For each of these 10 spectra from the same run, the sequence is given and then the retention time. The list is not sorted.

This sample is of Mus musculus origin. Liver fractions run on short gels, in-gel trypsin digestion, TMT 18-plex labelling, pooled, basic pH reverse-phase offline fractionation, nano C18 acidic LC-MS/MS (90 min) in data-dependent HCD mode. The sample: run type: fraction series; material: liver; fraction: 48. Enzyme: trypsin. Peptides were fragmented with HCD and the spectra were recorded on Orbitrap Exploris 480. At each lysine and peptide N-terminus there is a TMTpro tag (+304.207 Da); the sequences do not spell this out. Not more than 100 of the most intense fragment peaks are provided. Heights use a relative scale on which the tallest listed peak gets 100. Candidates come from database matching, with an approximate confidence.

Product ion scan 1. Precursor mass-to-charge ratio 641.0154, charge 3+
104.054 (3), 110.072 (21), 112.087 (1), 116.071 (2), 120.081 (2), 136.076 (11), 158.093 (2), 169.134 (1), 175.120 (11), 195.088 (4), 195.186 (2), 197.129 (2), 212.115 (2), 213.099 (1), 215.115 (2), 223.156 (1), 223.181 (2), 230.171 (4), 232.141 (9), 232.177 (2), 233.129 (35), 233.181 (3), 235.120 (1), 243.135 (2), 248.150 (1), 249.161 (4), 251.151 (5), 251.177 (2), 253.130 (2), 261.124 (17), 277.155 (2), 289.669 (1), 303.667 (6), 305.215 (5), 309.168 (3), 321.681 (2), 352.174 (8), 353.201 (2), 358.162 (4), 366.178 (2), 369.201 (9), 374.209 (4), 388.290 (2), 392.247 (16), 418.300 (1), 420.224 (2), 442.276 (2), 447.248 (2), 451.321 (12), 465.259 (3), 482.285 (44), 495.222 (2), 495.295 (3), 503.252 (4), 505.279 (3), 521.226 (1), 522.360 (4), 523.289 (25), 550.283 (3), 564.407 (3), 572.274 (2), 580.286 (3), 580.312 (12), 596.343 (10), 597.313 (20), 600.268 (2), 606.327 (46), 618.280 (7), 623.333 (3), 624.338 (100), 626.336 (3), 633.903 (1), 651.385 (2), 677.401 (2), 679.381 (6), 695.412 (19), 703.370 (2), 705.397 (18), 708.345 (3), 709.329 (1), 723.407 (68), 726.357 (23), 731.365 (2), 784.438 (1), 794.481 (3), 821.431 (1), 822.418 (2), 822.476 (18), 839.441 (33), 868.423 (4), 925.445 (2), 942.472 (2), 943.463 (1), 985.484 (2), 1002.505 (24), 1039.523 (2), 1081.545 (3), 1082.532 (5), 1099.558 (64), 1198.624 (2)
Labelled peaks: y1 +R = 175.120, y2 +G = 232.141, y3 +H = 369.201, y4 +L = 482.285, y5 +D = 597.313, y6 +E = 726.357, y7 +L = 839.441, y7++ = 420.224, y8 +Y = 1002.505, y9 +P = 1099.558, y9++ = 550.283, y10 +V = 1198.624, b1 +S = 392.247, b2 +M = 523.289, b3 +T = 624.338, b4 +V = 723.407, b5 +V = 822.476, y1-NH3 = 158.093, y2-NH3 = 215.115, y3-NH3 = 352.174, y4-NH3 = 465.259, y5-NH3 = 580.286, y6-H2O = 708.345, y6-NH3 = 709.329, y7-H2O = 821.431, y7-NH3 = 822.418, y8-NH3 = 985.484, y9-H2O = 1081.545, y9-NH3 = 1082.532, b2-H2O = 505.279, b3-H2O = 606.327, b4-H2O = 705.397, a2 = 495.295, a3 = 596.343, a4 = 695.412, a5 = 794.481, VP-CO internal = 169.134, HG internal = 195.088, VP internal = 197.129, LH-CO internal = 223.156, PY-CO internal = 233.129, LE internal = 243.135, YL-CO internal = 249.161, LH internal = 251.151, PY internal = 261.124, YL internal = 277.155, LED internal = 358.162, DLH internal = 366.178, PYL internal = 374.209, EDLH internal = 495.222, PYLE internal = 503.252, YLED internal = 521.226, PYLED internal = 618.280, PYLEDL internal = 731.365, imm. M = 104.054, imm. H = 110.072, imm. R-NH3 = 112.087, imm. Y = 136.076, cleaved tag = 305.215
First choice: SMTVVPYLEDLHGR
Match probability: 99%
RT: 55.5 min

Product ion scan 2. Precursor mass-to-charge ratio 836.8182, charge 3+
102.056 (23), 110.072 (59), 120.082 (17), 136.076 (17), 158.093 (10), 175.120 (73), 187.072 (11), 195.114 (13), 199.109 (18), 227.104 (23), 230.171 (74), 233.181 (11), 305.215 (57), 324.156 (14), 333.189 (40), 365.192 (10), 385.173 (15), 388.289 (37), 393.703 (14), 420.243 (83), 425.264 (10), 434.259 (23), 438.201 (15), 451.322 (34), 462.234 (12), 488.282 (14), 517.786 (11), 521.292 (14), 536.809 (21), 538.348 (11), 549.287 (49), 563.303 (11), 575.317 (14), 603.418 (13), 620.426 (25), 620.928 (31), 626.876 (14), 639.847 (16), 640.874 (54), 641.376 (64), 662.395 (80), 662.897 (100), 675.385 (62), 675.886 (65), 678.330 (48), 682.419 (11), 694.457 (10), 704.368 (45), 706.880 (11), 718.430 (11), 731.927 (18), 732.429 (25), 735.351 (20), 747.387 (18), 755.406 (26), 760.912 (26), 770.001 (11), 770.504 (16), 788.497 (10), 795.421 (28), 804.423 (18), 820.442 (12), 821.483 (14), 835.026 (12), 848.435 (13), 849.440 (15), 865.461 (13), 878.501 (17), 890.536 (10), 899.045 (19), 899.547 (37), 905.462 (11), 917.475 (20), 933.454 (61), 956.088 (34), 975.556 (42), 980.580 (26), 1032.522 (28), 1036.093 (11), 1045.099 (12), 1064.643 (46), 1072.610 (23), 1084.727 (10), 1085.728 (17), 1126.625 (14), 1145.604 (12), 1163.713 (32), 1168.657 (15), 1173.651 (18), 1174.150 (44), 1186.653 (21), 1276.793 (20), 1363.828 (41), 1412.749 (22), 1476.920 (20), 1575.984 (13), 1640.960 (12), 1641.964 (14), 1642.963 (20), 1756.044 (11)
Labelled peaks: y1 +R = 175.120, y3 +GT = 333.189, y4 +E = 462.234, y5 +L = 575.317, y7 +GK = 1064.643, y8 +V = 1163.713, y9 +L = 1276.793, y10 +S = 1363.828, y10++ = 682.419, y11 +L = 1476.920, y12 +V = 1575.984, y12++ = 788.497, y16++ = 980.580, y17++ +E = 1045.099, b1 +D = 420.243, b2 +E = 549.287, b4 +PT = 747.387, b6 +GE = 933.454, b7 +V = 1032.522, b8 +L = 1145.604, y1-NH3 = 158.093, y17-H2O++ = 1036.093, a2 = 521.292, a6 = 905.462, EPTG internal = 385.173, GKL internal = 603.418, imm. E = 102.056, cleaved tag = 305.215
First choice: DEPTGEVLSLVGKLEGTR
Match probability: 99%
RT: 84.1 min

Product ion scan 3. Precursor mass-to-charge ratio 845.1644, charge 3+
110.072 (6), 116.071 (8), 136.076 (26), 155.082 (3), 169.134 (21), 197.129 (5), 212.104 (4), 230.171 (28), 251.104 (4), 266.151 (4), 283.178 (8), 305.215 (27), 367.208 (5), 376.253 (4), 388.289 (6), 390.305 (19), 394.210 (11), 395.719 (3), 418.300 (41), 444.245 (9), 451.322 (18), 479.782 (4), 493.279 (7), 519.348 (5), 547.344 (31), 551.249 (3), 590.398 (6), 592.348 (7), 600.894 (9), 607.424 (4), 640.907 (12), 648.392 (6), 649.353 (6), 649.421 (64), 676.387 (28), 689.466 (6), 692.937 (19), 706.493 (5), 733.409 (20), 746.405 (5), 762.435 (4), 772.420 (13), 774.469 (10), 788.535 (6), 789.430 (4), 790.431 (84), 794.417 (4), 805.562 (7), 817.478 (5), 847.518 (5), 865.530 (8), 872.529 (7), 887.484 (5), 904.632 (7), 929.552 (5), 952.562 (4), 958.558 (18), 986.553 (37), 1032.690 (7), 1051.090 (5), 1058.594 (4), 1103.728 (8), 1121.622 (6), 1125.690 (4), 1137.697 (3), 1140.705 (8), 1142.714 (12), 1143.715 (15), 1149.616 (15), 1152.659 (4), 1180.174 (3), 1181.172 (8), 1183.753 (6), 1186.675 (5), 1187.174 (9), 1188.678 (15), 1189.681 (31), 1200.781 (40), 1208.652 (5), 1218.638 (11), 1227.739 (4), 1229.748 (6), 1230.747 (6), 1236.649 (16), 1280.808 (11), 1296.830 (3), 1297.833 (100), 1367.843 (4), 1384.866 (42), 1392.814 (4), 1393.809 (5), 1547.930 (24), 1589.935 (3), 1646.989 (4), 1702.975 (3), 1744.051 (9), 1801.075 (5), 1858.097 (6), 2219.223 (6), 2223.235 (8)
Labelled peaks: y1 +K = 451.322, y2 +R = 607.424, y3 +V = 706.493, y4 +V = 805.562, y5 +V = 904.632, y6 +Q = 1032.690, y7 +A = 1103.728, y8 +P = 1200.781, y8++ = 600.894, y9 +P = 1297.833, y9++ = 649.421, y10 +S = 1384.866, y10++ = 692.937, y11 +Y = 1547.930, y11++ = 774.469, y12 +V = 1646.989, y13 +P = 1744.051, y13++ = 872.529, y14 +G = 1801.075, y15 +G = 1858.097, y15++ = 929.552, y17++ +EE = 1058.594, b1 +L = 418.300, b2 +E = 547.344, b3 +E = 676.387, b4 +G = 733.409, b5 +G = 790.431, b6 +P = 887.484, b7 +V = 986.553, b8 +Y = 1149.616, b9 +S = 1236.649, y2-NH3 = 590.398, y3-NH3 = 689.466, y4-NH3 = 788.535, y8-NH3 = 1183.753, y9-NH3 = 1280.808, y9-NH3++ = 640.907, y10-NH3 = 1367.843, b5-H2O = 772.420, b9-H2O = 1218.638, a1 = 390.305, a2 = 519.348, a3 = 648.392, a5 = 762.435, a7 = 958.558, a8 = 1121.622, a9 = 1208.652, GP internal = 155.082, PV-CO internal = 169.134, PV internal = 197.129, GGP internal = 212.104, YS internal = 251.104, PPA internal = 266.151, PPAQ internal = 394.210, PPAQV internal = 493.279, PPAQVV internal = 592.348, imm. Y = 136.076, cleaved tag = 305.215
First choice: LEEGGPVYSPPAQVVVRK
Match probability: 99%
RT: 47.5 min

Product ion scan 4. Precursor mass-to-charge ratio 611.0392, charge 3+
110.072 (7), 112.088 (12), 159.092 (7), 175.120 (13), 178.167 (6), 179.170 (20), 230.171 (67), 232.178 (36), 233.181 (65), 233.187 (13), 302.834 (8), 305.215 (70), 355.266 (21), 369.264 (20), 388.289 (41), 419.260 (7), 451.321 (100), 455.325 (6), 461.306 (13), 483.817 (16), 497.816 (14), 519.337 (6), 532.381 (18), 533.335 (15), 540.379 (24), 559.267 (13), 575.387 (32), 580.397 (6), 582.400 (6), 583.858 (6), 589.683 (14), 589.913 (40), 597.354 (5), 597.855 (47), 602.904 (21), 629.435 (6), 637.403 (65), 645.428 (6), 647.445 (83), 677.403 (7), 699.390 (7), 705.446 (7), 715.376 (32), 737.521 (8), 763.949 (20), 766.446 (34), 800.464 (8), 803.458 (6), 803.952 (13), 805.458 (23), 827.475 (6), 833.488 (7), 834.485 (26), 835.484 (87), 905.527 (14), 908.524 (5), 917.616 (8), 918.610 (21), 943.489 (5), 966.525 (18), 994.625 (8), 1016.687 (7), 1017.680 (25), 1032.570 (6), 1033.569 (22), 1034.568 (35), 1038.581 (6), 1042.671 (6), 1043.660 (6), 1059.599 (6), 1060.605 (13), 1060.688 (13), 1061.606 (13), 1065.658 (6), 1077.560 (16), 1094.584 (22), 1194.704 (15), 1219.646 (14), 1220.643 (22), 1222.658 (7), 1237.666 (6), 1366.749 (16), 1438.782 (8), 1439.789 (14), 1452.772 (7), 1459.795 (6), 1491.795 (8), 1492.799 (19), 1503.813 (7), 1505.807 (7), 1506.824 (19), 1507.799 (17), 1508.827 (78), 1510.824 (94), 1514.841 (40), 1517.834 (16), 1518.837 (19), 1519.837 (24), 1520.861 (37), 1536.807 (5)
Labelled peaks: y1 +K = 451.321, y2 +W = 637.403, y3 +E = 766.446, y5 +EA = 966.525, y6 +Q = 1094.584, b1 +K = 737.521, b1++ = 369.264, b3 +QE = 994.625, b3++ = 497.816, b4 +A = 1065.658, b4++ = 533.335, b5 +E = 1194.704, b5++ = 597.855, y6-NH3 = 1077.560, imm. W = 159.092, cleaved tag = 305.215
First choice: KQEAEWK
Match probability: 99%
RT: 19.4 min

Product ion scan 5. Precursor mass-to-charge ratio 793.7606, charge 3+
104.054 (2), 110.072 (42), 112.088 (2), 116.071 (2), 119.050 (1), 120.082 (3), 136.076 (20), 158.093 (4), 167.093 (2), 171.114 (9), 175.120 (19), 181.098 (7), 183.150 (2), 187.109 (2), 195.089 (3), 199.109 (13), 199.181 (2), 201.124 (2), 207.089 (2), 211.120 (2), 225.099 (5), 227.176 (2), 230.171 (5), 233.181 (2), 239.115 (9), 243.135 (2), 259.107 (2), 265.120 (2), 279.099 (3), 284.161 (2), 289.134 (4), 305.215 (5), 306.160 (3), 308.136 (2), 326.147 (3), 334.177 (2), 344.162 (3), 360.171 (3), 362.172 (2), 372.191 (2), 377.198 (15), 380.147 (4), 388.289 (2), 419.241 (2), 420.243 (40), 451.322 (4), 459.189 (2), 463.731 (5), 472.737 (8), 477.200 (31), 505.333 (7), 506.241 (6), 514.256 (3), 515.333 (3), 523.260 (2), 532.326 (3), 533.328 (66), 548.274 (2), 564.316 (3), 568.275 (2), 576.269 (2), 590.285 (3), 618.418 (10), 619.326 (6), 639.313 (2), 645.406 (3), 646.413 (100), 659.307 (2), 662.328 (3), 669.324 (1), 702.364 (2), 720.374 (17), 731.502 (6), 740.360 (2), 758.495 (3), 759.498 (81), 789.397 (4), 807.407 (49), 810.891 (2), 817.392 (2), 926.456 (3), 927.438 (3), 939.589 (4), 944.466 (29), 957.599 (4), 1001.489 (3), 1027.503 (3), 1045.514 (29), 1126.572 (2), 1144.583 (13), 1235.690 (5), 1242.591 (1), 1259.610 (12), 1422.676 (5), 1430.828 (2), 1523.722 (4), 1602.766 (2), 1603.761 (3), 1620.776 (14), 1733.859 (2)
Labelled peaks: y1 +R = 175.120, y2 +M = 306.160, y3 +A = 377.198, y4 +E = 506.241, y5 +L = 619.326, y6 +T = 720.374, y7 +S = 807.407, y8 +H = 944.466, y8++ = 472.737, y9 +T = 1045.514, y9++ = 523.260, y10 +V = 1144.583, y11 +D = 1259.610, y12 +Y = 1422.676, y13 +T = 1523.722, y14 +P = 1620.776, y14++ = 810.891, y15 +L = 1733.859, b1 +D = 420.243, b2 +I = 533.328, b3 +I = 646.413, b4 +L = 759.498, b6 +PT = 957.599, b8 +YD = 1235.690, y1-NH3 = 158.093, y2-NH3 = 289.134, y3-NH3 = 360.171, y6-H2O = 702.364, y7-H2O = 789.397, y8-H2O = 926.456, y8-NH3 = 927.438, y8-H2O++ = 463.731, y9-H2O = 1027.503, y9-H2O++ = 514.256, y10-H2O = 1126.572, y11-NH3 = 1242.591, y14-H2O = 1602.766, y14-NH3 = 1603.761, b6-H2O = 939.589, a2 = 505.333, a3 = 618.418, a4 = 731.502, PT-CO internal = 171.114, PT-H2O internal = 181.098, PT internal = 199.109, II-CO internal = 199.181, VT internal = 201.124, HS-H2O internal = 207.089, TH-CO internal = 211.120, HS internal = 225.099, II internal = 227.176, TH internal = 239.115, LE internal = 243.135, TY internal = 265.120, YD internal = 279.099, THS-H2O internal = 308.136, THS internal = 326.147, PTY-H2O internal = 344.162, PTY internal = 362.172, TYD internal = 380.147, PTYD internal = 477.200, PTYDV internal = 576.269, imm. M = 104.054, imm. H = 110.072, imm. R-NH3 = 112.088, imm. Y = 136.076, cleaved tag = 305.215
First choice: DIILPTYDVTHSTLEAMR
Match probability: 99%
RT: 68.7 min

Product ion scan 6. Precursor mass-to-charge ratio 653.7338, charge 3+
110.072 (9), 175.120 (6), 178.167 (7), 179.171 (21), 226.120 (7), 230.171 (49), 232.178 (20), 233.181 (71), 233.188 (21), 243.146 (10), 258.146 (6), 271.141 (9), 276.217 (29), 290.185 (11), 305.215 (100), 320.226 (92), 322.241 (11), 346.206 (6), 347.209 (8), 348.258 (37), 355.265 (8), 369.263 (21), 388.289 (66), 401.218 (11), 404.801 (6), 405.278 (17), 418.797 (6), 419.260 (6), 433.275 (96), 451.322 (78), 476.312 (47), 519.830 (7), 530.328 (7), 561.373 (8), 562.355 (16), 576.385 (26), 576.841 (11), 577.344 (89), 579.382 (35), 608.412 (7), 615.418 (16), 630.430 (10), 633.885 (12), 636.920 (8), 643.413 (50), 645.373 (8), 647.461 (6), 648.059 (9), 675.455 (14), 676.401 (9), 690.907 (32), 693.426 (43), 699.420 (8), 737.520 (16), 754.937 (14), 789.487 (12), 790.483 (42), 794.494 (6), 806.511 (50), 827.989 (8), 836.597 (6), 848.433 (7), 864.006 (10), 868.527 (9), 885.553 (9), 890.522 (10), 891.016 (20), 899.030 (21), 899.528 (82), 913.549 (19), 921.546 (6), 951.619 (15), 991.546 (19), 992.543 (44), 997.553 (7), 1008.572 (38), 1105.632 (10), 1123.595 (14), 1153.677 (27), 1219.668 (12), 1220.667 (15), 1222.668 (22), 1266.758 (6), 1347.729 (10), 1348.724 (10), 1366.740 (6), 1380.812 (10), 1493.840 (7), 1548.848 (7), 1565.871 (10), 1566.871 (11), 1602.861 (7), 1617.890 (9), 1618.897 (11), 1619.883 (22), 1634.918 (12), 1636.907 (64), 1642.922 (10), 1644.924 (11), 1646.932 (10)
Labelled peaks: y1 +K = 451.322, y2 +Q = 579.382, y3 +N = 693.426, y4 +L = 806.511, y5 +D = 921.546, y6 +S = 1008.572, y7 +D = 1123.595, y8 +V = 1222.668, b1 +K = 737.520, b1++ = 369.263, b2 +V = 836.597, b2++ = 418.797, b3 +D = 951.619, b3++ = 476.312, b4++ +S = 519.830, b5 +D = 1153.677, b5++ = 577.344, b6 +L = 1266.758, b6++ = 633.885, b7 +N = 1380.812, b7++ = 690.907, b8++ +Q = 754.937, y2-H2O = 561.373, y2-NH3 = 562.355, y3-NH3 = 676.401, y4-NH3 = 789.487, y6-NH3 = 991.546, parent-NH3+++ = 648.059, cleaved tag = 305.215
First choice: KVDSDLNQK
Match probability: 99%
RT: 19.4 min

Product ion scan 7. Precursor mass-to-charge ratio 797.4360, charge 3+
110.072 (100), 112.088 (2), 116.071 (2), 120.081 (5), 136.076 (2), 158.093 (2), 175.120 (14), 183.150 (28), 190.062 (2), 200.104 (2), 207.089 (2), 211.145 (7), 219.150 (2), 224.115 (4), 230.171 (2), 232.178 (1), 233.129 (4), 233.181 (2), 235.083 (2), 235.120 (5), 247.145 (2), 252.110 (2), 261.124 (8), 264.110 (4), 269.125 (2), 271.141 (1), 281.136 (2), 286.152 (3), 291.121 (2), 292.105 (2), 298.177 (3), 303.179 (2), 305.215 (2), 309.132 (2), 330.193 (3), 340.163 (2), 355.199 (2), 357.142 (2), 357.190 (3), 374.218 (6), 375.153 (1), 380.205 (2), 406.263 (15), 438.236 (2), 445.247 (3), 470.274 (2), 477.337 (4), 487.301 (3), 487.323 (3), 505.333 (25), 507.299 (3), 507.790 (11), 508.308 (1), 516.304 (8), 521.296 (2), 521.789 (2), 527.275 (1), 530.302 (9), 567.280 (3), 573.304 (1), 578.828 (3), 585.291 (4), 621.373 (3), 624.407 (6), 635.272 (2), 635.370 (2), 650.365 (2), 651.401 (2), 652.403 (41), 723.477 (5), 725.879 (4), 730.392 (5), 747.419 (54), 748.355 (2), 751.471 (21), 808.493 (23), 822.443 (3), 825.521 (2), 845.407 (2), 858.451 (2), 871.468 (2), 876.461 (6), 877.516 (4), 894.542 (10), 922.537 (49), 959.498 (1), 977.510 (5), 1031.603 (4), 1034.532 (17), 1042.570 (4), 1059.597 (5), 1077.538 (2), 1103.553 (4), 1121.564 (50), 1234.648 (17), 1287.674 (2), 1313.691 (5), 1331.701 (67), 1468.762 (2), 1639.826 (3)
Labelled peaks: y1 +R = 175.120, y2 +Q = 303.179, y3 +A = 374.218, y4 +I = 487.301, y5 +Y = 650.365, y6 +P = 747.419, y7 +E = 876.461, y8 +T = 977.510, y9 +G = 1034.532, y10 +S = 1121.564, y11 +I = 1234.648, y12 +P = 1331.701, y13 +H = 1468.762, y15 +GN = 1639.826, b1 +T = 406.263, b2 +V = 505.333, b3 +F = 652.403, b4 +V = 751.471, b5 +G = 808.493, b6 +N = 922.537, b7 +H = 1059.597, b7++ = 530.302, b8++ +P = 578.828, b9++ +I = 635.370, b13++ = 822.443, y1-NH3 = 158.093, y2-NH3 = 286.152, y3-NH3 = 357.190, y4-NH3 = 470.274, y6-NH3 = 730.392, y7-H2O = 858.451, y8-H2O = 959.498, y10-H2O = 1103.553, y12-H2O = 1313.691, y13-H2O++ = 725.879, b2-H2O = 487.323, b7-NH3 = 1042.570, b7-H2O++ = 521.296, b7-NH3++ = 521.789, a2 = 477.337, a3 = 624.407, a4 = 723.477, a6 = 894.542, a7 = 1031.603, PI-CO internal = 183.150, AQ internal = 200.104, PI internal = 211.145, VF-CO internal = 219.150, NH-CO internal = 224.115, PY-CO internal = 233.129, HP internal = 235.120, VF internal = 247.145, NH internal = 252.110, PY internal = 261.124, VGN internal = 271.141, PIS internal = 298.177, GNH internal = 309.132, PISG internal = 355.199, SGTE internal = 375.153, PYIA internal = 445.247, PYIAQ internal = 573.304, PISGTE internal = 585.291, imm. H = 110.072, imm. R-NH3 = 112.088, imm. F = 120.081, imm. Y = 136.076, cleaved tag = 305.215
First choice: TVFVGNHPISGTEPYIAQR
Match probability: 99%
RT: 41.1 min

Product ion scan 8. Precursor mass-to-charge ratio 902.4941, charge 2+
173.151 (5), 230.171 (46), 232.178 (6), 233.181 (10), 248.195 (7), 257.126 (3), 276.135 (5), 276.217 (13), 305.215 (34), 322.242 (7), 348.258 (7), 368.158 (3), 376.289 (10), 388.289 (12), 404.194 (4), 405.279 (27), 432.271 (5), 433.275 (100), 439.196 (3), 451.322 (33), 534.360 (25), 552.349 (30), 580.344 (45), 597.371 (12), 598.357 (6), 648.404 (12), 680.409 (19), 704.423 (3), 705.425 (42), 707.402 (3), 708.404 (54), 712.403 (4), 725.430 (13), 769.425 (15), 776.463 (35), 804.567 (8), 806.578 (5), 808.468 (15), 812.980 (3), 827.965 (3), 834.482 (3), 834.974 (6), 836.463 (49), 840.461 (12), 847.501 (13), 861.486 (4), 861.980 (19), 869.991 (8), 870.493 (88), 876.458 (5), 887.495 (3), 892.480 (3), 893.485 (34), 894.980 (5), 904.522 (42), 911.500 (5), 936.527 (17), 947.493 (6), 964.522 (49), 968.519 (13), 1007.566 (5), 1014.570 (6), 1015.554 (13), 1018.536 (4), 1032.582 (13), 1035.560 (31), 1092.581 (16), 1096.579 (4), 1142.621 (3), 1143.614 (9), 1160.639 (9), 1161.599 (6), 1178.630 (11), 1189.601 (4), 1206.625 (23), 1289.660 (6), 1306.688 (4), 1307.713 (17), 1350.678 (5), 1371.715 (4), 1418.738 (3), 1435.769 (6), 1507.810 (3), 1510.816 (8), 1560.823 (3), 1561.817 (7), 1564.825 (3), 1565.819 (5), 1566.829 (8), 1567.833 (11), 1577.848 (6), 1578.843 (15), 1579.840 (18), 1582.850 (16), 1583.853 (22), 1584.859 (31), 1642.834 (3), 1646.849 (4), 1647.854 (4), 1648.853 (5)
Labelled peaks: y1 +K = 451.322, y2 +M(ox) = 598.357, y3 +N = 712.403, y4 +G = 769.425, y5 +A = 840.461, y6 +A = 911.500, y7 +G = 968.519, y8 +Q = 1096.579, y10 +FQ = 1371.715, b1 +Q = 433.275, b2 +F = 580.344, b3 +Q = 708.404, b4 +Q = 836.463, b5 +G = 893.485, b6 +A = 964.522, b7 +A = 1035.560, b8 +G = 1092.581, b9 +N = 1206.625, y2-CH4SO = 534.360, y3-CH4SO = 648.404, y4-CH4SO = 705.425, y5-CH4SO = 776.463, y6-CH4SO = 847.501, y7-CH4SO = 904.522, y8-CH4SO = 1032.582, y9-CH4SO = 1160.639, y10-CH4SO = 1307.713, b5-NH3 = 876.458, b6-NH3 = 947.493, b7-NH3 = 1018.536, b9-NH3 = 1189.601, b10-CH4SO = 1289.660, a1 = 405.279, a2 = 552.349, a3 = 680.409, a4 = 808.468, a6 = 936.527, a7 = 1007.566, a9 = 1178.630, parent-CH4SO++ = 870.493, QQ internal = 257.126, FQ internal = 276.135, FQQ internal = 404.194, cleaved tag = 305.215
First choice: QFQQGAAGNM(ox)K
Match probability: 99%
RT: 20.0 min

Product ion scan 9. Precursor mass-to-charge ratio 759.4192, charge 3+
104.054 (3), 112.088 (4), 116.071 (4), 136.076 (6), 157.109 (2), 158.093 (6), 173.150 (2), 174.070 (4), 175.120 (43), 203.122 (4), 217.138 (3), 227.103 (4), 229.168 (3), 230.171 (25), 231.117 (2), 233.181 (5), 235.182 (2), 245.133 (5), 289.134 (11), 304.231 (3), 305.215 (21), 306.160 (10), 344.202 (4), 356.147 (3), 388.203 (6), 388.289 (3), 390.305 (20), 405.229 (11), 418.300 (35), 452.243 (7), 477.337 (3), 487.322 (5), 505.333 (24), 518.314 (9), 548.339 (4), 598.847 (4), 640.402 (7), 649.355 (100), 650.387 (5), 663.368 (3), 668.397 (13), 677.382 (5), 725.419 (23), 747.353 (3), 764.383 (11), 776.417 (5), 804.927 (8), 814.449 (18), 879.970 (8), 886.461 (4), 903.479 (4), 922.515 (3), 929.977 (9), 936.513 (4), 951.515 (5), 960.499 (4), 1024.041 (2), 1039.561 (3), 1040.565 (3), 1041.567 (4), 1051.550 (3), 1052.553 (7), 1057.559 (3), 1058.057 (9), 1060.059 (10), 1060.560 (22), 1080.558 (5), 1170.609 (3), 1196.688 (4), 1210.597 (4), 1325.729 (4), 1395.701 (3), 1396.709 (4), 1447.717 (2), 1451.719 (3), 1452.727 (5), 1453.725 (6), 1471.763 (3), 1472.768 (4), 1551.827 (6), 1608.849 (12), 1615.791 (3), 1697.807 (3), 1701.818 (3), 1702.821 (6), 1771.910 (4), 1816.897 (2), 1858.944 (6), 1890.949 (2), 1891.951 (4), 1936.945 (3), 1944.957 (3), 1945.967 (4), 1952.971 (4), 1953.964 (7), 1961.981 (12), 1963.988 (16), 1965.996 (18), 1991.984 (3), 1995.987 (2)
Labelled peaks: y1 +R = 175.120, y2 +M = 306.160, y3 +V = 405.229, y4 +I = 518.314, y5 +M = 649.355, y6 +D = 764.383, y7 +K = 1196.688, y7++ = 598.847, y8 +E = 1325.729, y8++ = 663.368, y10 +PE = 1551.827, y10++ = 776.417, y11 +G = 1608.849, y11++ = 804.927, y12 +Y = 1771.910, y12++ = 886.461, y13 +S = 1858.944, y13++ = 929.977, b1 +L = 418.300, b2 +S = 505.333, b3 +Y = 668.397, b4 +G = 725.419, b6 +PE = 951.515, b7 +E = 1080.558, b9++ +KD = 814.449, b10++ +M = 879.970, b11++ +I = 936.513, y1-H2O = 157.109, y1-NH3 = 158.093, y2-NH3 = 289.134, y3-NH3 = 388.203, y6-NH3 = 747.353, b2-H2O = 487.322, b3-H2O = 650.387, a1 = 390.305, a2 = 477.337, a3 = 640.402, VM-CO internal = 203.122, MI-CO internal = 217.138, PE internal = 227.103, VM internal = 231.117, MI internal = 245.133, MIV internal = 344.202, PEE internal = 356.147, KD internal = 548.339, EKD internal = 677.382, PEEKD internal = 903.479, imm. M = 104.054, imm. R-NH3 = 112.088, imm. Y = 136.076, cleaved tag = 305.215
First choice: LSYGPEEKDMIVMR
Match probability: 99%
RT: 48.7 min

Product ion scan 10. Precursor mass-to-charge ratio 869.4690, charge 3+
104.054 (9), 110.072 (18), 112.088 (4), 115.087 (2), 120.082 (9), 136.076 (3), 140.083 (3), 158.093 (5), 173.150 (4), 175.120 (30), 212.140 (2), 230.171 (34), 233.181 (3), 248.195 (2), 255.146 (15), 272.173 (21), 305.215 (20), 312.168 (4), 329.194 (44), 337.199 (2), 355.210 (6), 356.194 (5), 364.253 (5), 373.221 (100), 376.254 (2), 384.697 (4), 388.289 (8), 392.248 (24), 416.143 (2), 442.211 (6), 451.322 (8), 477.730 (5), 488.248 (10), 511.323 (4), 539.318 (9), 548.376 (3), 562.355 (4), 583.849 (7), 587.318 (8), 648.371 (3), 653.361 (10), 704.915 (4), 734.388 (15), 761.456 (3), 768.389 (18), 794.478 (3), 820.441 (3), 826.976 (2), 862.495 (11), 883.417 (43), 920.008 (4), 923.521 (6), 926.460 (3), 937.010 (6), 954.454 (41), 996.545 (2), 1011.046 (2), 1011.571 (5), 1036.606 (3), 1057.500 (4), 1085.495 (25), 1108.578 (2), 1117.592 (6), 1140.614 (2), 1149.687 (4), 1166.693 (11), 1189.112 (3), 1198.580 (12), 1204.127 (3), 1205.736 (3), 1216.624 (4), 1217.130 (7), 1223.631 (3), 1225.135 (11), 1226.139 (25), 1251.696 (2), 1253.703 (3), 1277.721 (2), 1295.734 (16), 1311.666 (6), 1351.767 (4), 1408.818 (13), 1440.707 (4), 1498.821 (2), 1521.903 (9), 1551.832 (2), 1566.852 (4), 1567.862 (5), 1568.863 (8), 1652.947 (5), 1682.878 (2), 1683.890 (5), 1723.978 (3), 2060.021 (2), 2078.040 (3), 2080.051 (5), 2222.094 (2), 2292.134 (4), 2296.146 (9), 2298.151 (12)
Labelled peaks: y1 +R = 175.120, y2 +P = 272.173, y3 +T = 373.221, y4 +D = 488.248, y5 +V = 587.318, y6 +F = 734.388, y7 +K = 1166.693, y7++ = 583.849, y8 +E = 1295.734, y8++ = 648.371, y9 +I = 1408.818, y9++ = 704.915, y10 +L = 1521.903, y10++ = 761.456, y11 +M = 1652.947, y11++ = 826.976, y12 +A = 1723.978, y12++ = 862.495, y13++ +D = 920.008, b1 +S = 392.248, b2 +F = 539.318, b3 +N = 653.361, b4 +D = 768.389, b5 +D = 883.417, b6 +A = 954.454, b7 +M = 1085.495, b8 +L = 1198.580, b9 +I = 1311.666, b10 +E = 1440.707, b11++ +K = 937.010, b14++ +FVD = 1117.592, y1-NH3 = 158.093, y2-NH3 = 255.146, y3-H2O = 355.210, y3-NH3 = 356.194, y8-H2O = 1277.721, b14-H2O++ = 1108.578, a1 = 364.253, a2 = 511.323, a6 = 926.460, a7 = 1057.500, NDDA internal = 416.143, EK internal = 562.355, KFVD internal = 794.478, imm. M = 104.054, imm. R-NH3 = 112.088, imm. F = 120.082, cleaved tag = 305.215
First choice: SFNDDAMLIEKFVDTPR
Match probability: 99%
RT: 83.2 min